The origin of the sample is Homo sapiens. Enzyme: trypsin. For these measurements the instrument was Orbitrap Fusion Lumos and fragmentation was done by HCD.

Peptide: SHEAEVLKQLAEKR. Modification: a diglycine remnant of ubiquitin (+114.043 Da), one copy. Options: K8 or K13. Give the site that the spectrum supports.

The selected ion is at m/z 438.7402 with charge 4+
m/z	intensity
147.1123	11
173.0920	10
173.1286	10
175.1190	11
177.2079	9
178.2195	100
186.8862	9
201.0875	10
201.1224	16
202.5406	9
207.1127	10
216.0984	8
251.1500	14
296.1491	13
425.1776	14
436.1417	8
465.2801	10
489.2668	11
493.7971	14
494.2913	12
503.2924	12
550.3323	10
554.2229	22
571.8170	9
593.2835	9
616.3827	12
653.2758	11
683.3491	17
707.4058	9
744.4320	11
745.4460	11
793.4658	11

Result: site K8, SHEAEVLK[+114.0429]QLAEKR. y4 at 503.2924, y5 at 616.3827 and y6 at 744.4320 can be explained by K8 but not by K13.

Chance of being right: 99%
Peak labels:
- y1, 175.1190
- b4, 425.1776
- y7(2+), 493.7971
- y4, 503.2924
- y8(2+), 550.3323
- b5, 554.2229
- y5, 616.3827
- y6, 744.4320